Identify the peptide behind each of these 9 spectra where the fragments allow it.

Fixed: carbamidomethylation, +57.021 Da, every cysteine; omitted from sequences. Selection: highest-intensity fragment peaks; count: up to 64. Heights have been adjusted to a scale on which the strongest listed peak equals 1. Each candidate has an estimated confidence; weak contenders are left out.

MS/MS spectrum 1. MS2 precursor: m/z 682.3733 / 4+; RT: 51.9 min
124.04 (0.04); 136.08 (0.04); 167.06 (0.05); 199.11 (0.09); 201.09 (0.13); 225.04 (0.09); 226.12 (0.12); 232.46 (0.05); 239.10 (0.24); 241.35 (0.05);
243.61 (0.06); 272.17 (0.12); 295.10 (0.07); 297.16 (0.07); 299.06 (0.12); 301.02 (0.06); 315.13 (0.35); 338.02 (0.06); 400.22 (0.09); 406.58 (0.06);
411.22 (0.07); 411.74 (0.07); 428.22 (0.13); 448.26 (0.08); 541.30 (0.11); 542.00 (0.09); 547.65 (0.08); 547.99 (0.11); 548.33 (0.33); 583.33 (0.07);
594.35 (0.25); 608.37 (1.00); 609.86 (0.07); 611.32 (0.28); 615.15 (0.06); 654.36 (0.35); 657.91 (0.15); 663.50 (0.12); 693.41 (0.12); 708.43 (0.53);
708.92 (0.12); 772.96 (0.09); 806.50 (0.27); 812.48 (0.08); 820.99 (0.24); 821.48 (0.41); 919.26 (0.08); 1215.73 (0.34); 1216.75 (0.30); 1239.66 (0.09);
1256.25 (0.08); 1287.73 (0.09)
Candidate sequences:
1) AENLLEQGETPQ[+0.9840]TVPAQILVGHKPR | moderate, 70%
2) AENLLEQGETPQTVPAQILVGHKPR as its M+1 isotope | very weak, 15%
3) AENLLEQ[+0.9840]GETPQTVPAQILVGHKPR | very weak, 10%
From protein: Protein tyrosine phosphatase domain-containing protein 1 (PTPDC1, A2A3K4)
What each peak is, assuming the first:
m/z 199.11: internal-TP
m/z 201.09: b2
m/z 272.17: y2
m/z 297.16: internal-PAQ
m/z 315.13: b3
m/z 400.22: a4
m/z 428.22: b4
m/z 541.30: b5
m/z 547.99: y15^3+
m/z 594.35: y5
m/z 608.37: y11^2+
m/z 657.91: y12^2+
m/z 693.41: y6
m/z 708.43: y13^2+
m/z 772.96: y14^2+
m/z 806.50: y7
m/z 812.48: y15-18^2+
m/z 821.48: y15^2+
m/z 1215.73: y11

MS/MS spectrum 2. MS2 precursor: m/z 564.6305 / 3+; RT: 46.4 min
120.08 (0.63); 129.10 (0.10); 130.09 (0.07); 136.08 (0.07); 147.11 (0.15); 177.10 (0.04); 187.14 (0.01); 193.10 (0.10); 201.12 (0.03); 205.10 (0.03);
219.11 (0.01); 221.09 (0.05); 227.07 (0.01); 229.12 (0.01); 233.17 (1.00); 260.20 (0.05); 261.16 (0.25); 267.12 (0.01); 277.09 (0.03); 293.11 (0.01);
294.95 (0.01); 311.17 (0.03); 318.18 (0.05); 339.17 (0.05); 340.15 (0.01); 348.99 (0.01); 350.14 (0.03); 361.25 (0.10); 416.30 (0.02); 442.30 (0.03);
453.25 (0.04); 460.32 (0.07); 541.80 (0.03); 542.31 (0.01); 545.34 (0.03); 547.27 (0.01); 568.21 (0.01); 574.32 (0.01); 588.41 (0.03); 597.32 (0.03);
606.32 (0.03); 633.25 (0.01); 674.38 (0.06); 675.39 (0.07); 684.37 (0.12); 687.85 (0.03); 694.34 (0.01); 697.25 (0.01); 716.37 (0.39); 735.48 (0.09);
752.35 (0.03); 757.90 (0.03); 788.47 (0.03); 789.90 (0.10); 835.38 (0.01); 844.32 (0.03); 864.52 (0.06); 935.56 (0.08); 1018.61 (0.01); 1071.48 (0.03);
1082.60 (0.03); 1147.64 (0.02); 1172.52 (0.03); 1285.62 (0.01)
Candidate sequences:
1) LFGYEM[+15.9949]AEFKVTIK | very strong, 99%
Bonds covered: 13 of 13; From protein: mRNA turnover protein 4 homolog (MRTO4, Q9UKD2)
What each peak is:
m/z 120.08: F immonium
m/z 129.10: y1-18
m/z 130.09: y1-17
m/z 136.08: Y immonium
m/z 147.11: y1
m/z 177.10: internal-FG-28
m/z 193.10: internal-GY-28
m/z 201.12: internal-VT
m/z 205.10: internal-FG
m/z 221.09: internal-GY
m/z 233.17: a2
m/z 260.20: y2
m/z 261.16: b2
m/z 277.09: internal-EM[+15.9949]
m/z 293.11: internal-YE
m/z 318.18: b3
m/z 350.14: internal-GYE
m/z 361.25: y3
m/z 442.30: y4-18
m/z 460.32: y4
m/z 541.80: y9^2+
m/z 574.32: y10-64^2+
m/z 588.41: y5
m/z 597.32: y10-18^2+
m/z 606.32: y10^2+
m/z 684.37: y12-64^2+
m/z 687.85: y11^2+
m/z 716.37: y12^2+
m/z 735.48: y6
m/z 757.90: y13-64^2+
m/z 789.90: y13^2+
m/z 864.52: y7
m/z 935.56: y8
m/z 1082.60: y9
m/z 1147.64: y10-64

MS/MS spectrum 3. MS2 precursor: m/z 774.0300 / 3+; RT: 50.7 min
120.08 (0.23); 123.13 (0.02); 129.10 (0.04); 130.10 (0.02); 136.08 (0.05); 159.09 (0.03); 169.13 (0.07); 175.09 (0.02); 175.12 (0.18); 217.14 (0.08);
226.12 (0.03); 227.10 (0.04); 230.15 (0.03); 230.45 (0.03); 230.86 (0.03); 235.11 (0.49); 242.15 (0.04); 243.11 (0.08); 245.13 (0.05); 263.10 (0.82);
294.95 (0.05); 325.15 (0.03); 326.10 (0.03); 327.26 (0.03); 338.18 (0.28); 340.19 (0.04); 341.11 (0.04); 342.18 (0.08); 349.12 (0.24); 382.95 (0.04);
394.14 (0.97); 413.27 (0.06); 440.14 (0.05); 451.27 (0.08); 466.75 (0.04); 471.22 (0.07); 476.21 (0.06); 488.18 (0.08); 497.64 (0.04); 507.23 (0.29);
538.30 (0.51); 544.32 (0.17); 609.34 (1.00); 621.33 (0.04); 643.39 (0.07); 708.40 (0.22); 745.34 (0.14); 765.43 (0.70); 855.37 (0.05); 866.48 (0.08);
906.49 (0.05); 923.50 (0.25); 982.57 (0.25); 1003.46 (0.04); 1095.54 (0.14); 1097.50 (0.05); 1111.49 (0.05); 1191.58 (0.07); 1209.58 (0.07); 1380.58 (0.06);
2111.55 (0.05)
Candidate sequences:
1) DFMIQGGDFVNGDGTGVASIYR as its M+1 isotope | strong, 90%
Bonds covered: 14 of 21; From protein: Peptidyl-prolyl cis-trans isomerase H (PPIH, O43447)
What each peak is:
m/z 120.08: F immonium
m/z 136.08: Y immonium
m/z 175.12: y1
m/z 217.14: internal-MI-28
m/z 235.11: a2
m/z 242.15: internal-IQ
m/z 243.11: internal-QGG
m/z 245.13: internal-MI
m/z 263.10: b2
m/z 338.18: y2
m/z 394.14: b3
m/z 451.27: y3
m/z 476.21: internal-DFVN
m/z 507.23: b4
m/z 538.30: y4
m/z 609.34: y5
m/z 708.40: y6
m/z 765.43: y7
m/z 866.48: y8
m/z 923.50: y9
m/z 1095.54: y11
m/z 1191.58: y12-18
m/z 1209.58: y12

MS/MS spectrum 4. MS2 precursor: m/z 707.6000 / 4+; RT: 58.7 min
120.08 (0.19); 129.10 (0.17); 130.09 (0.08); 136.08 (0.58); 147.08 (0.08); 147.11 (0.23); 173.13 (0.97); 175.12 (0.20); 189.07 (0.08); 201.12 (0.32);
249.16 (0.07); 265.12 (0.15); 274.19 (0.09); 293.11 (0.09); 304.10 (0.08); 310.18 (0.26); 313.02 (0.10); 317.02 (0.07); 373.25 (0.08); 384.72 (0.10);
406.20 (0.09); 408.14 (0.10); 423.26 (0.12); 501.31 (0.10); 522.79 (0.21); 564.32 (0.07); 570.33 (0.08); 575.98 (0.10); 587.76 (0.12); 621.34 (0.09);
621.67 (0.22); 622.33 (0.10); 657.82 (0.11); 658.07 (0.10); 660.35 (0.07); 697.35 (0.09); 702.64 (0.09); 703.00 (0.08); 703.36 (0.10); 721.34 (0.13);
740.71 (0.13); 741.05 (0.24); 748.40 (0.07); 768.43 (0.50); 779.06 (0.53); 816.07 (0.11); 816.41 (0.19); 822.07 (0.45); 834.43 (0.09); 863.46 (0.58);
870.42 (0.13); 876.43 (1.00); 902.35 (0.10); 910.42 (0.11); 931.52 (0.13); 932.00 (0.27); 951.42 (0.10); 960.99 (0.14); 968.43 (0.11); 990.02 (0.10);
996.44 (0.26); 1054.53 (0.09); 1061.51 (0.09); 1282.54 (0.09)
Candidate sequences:
1) SLYEDLEDHPNVQKDLERLTQER | strong, 90%
Bonds covered: 9 of 22; From protein: von Hippel-Lindau disease tumor suppressor (VHL, P40337)
What each peak is:
m/z 136.08: Y immonium
m/z 173.13: a2
m/z 175.12: y1
m/z 201.12: b2
m/z 265.12: internal-YE-28
m/z 293.11: internal-YE
m/z 408.14: internal-YED
m/z 522.79: y8^2+
m/z 575.98: y14^3+
m/z 621.67: y15^3+
m/z 721.34: b6
m/z 740.71: y18^3+
m/z 741.05: y18^3+ 13C
m/z 779.06: y19^3+
m/z 822.07: y20^3+
m/z 863.46: y14^2+
m/z 876.43: y21^3+
m/z 932.00: y15^2+

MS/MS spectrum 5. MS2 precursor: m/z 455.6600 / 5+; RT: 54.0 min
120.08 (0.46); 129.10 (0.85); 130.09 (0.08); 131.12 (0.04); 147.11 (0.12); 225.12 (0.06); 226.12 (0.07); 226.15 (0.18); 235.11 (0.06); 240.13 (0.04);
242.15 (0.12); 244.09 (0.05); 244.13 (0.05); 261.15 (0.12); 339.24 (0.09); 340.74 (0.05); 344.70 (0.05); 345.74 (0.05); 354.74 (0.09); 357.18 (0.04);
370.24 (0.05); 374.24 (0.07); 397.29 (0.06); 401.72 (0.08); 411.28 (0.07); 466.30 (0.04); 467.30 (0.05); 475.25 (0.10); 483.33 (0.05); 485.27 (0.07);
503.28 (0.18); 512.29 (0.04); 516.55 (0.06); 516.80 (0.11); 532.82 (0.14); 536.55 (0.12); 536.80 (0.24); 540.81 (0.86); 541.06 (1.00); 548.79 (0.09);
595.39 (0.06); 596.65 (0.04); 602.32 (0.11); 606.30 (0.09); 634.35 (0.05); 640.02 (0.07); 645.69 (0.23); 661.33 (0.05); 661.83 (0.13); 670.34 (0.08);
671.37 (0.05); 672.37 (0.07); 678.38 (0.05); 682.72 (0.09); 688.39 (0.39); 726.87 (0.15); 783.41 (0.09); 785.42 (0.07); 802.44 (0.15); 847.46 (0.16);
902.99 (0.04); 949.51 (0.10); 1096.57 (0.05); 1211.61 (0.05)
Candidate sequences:
1) IPKIQKLLQDFFNGKELNK as its M+1 isotope | moderate, 80%
2) IPKIQ[+0.9840]KLLQDFFNGKELNK | very weak, 10%
The extra dalton could be deamidation or an isotope peak.
What each peak is, assuming the first:
m/z 120.08: F immonium
m/z 129.10: y1-18
m/z 130.09: y1-17
m/z 147.11: y1
m/z 226.15: internal-PK
m/z 242.15: internal-IQ
m/z 244.09: internal-QD
m/z 244.13: y2-17
m/z 261.15: y2
m/z 339.24: b3
m/z 344.70: y6^2+
m/z 345.74: b6-18^2+
m/z 354.74: b6^2+
m/z 357.18: internal-LQD
m/z 370.24: internal-KIQ
m/z 374.24: y3
m/z 401.72: y7^2+
m/z 411.28: b7^2+
m/z 467.30: internal-PKIQ
m/z 475.25: y8^2+
m/z 483.33: internal-IQKL
m/z 485.27: y4-18
m/z 503.28: y4
m/z 548.79: y9^2+
m/z 595.39: internal-PKIQK
m/z 606.30: y10^2+
m/z 645.69: y16^3+
m/z 661.33: y11-18^2+
m/z 661.83: y11-17^2+
m/z 670.34: y11^2+
m/z 671.37: y6-17
m/z 672.37: y6-17 13C
m/z 688.39: y6
m/z 726.87: y12^2+
m/z 783.41: y13^2+
m/z 785.42: y7-17
m/z 802.44: y7
m/z 847.46: y14^2+
m/z 902.99: y15-17^2+
m/z 949.51: y8
m/z 1096.57: y9
m/z 1211.61: y10

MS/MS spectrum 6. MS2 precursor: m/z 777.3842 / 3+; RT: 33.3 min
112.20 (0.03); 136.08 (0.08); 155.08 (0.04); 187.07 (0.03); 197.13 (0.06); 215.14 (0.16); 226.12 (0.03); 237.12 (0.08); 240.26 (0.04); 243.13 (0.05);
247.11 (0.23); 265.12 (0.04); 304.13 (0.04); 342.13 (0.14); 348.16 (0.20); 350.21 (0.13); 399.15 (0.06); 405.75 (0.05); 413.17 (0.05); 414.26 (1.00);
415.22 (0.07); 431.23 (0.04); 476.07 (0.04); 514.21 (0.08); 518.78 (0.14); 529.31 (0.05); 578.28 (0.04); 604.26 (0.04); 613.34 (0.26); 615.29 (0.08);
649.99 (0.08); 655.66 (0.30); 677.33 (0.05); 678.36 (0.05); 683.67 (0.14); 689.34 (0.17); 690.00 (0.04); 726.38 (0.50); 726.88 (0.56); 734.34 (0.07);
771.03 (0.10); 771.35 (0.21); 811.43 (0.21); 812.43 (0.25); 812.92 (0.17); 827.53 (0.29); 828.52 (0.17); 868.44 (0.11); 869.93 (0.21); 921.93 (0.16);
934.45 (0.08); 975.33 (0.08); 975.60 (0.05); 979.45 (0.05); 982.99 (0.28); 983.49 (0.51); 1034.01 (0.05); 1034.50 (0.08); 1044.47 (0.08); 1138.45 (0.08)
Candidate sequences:
1) YTTPEDATPEPGEDPRVTRAK | strong, 90%
Bonds covered: 8 of 20; From protein: Guanine nucleotide-binding protein G(s) subunit alpha isoforms short (GNAS, P63092)
What each peak is:
m/z 136.08: Y immonium
m/z 155.08: internal-PG
m/z 237.12: a2
m/z 247.11: b2-18
m/z 265.12: b2
m/z 342.13: internal-PED
m/z 348.16: b3-18
m/z 399.15: internal-PGED
m/z 405.75: y7-17^2+
m/z 413.17: internal-PEDA
m/z 414.26: y7^2+
m/z 514.21: internal-PEDAT
m/z 613.34: y11^2+
m/z 655.66: y18^3+
m/z 726.38: y13^2+
m/z 726.88: y13^2+ 13C
m/z 812.43: y15^2+
m/z 827.53: y7
m/z 869.93: y16^2+
m/z 934.45: y17^2+
m/z 982.99: y18^2+
m/z 983.49: y18^2+ 13C

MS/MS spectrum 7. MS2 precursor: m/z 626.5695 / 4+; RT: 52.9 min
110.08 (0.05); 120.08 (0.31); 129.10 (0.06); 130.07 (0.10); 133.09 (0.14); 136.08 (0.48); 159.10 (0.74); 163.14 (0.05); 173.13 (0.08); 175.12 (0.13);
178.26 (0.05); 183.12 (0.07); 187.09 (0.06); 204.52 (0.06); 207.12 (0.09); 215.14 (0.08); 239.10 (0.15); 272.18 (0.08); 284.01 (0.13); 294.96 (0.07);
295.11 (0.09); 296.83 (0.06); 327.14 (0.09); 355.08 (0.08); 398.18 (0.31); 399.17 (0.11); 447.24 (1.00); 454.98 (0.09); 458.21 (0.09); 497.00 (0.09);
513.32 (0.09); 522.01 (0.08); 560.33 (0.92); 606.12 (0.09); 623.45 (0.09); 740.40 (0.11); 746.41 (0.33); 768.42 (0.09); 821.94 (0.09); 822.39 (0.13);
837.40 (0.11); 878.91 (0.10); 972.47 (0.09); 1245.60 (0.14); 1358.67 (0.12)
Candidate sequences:
1) GKDPNAPKRPMSAYMLWLNASR | weak, 50%
What each peak is:
m/z 136.08: Y immonium
m/z 175.12: y1
m/z 972.47: b17^2+

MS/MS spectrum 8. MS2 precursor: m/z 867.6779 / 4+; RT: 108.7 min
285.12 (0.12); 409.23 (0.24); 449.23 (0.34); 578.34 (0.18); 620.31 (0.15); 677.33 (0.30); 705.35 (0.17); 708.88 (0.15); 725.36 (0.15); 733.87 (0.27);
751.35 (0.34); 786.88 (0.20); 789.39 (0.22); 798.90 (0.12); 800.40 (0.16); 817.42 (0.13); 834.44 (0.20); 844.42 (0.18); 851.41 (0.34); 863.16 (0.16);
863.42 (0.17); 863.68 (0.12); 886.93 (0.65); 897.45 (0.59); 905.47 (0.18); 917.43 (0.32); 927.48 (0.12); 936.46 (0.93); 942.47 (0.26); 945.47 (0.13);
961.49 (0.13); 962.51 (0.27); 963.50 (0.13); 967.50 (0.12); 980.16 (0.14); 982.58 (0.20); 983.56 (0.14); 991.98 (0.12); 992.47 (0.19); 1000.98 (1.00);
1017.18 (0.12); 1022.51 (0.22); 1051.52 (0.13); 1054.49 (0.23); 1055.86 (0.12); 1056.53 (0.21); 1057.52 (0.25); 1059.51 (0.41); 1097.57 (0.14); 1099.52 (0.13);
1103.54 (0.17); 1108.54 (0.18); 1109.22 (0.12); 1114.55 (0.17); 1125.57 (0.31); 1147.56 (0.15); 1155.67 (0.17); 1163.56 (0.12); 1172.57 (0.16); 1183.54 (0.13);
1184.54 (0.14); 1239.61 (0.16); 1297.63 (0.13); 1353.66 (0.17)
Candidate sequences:
1) NSTPLHLAAGYNNLEVAEYLLEHGADVNAQDK as its M+1 isotope | strong, 90%
Bonds covered: 15 of 31; From protein: Poly [ADP-ribose] polymerase tankyrase-1 (TNKS, O95271)
What each peak is:
m/z 285.12: b3-18
m/z 620.31: b12^2+
m/z 677.33: b13^2+
m/z 705.35: y13^2+
m/z 725.36: b14-17^2+
m/z 733.87: b14^2+
m/z 786.88: y14^2+
m/z 789.39: b15-18^2+
m/z 817.42: b8-17
m/z 834.44: b8
m/z 851.41: y15^2+
m/z 863.16: p-17^4+
m/z 886.93: y16^2+
m/z 905.47: b9
m/z 917.43: y9
m/z 936.46: y17^2+
m/z 945.47: b10-17
m/z 962.51: b10
m/z 991.98: y18-18^2+
m/z 992.47: y18-17^2+
m/z 1000.98: y18^2+
m/z 1054.49: y10
m/z 1057.52: y19^2+
m/z 1097.57: a11
m/z 1108.54: b11-17
m/z 1114.55: y20^2+
m/z 1125.57: b11
m/z 1183.54: y11
m/z 1184.54: y11 13C
m/z 1239.61: b12
m/z 1353.66: b13

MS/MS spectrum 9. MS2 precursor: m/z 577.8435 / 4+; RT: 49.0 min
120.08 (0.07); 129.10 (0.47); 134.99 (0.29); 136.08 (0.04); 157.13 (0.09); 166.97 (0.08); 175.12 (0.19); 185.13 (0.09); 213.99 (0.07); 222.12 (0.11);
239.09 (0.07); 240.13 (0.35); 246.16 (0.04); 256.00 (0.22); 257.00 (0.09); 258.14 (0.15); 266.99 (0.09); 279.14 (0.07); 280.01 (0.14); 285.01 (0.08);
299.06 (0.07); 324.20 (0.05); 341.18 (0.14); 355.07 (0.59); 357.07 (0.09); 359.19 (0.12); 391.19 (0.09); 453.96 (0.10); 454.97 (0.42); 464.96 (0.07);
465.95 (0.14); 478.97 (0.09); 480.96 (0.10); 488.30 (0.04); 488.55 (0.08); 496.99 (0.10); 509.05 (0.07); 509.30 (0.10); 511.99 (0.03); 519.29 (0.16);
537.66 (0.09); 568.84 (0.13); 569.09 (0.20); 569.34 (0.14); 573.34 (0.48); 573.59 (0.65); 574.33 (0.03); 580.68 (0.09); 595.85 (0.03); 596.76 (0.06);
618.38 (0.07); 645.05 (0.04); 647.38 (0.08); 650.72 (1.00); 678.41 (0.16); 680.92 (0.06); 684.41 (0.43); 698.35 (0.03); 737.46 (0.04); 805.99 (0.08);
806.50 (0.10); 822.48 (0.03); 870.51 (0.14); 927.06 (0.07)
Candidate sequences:
1) EKTPLEHIFRAILIKKTDR | very strong, 99%
Bonds covered: 11 of 18; From protein: Raftlin (RFTN1, Q14699)
What each peak is:
m/z 120.08: F immonium
m/z 157.13: internal-AI-28
m/z 175.12: y1
m/z 185.13: internal-AI
m/z 240.13: b2-18
m/z 258.14: b2
m/z 279.14: b7^3+
m/z 324.20: y5^2+
m/z 341.18: b3-18
m/z 359.19: b3
m/z 391.19: y3
m/z 488.30: y16^4+
m/z 519.29: y4
m/z 537.66: y13^3+
m/z 573.34: p-18^4+
m/z 573.59: p-17^4+
m/z 580.68: y14^3+
m/z 618.38: y15^3+
m/z 647.38: y5
m/z 650.72: y16^3+
m/z 680.92: y11^2+
m/z 684.41: y17^3+
m/z 737.46: y12^2+
m/z 805.99: y13^2+
m/z 806.50: y13^2+ 13C
m/z 822.48: b14-18^2+
m/z 870.51: y14^2+
m/z 927.06: y15^2+

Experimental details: Taxon: Homo sapiens. Digestion: trypsin. MS2 fragmentation method: HCD.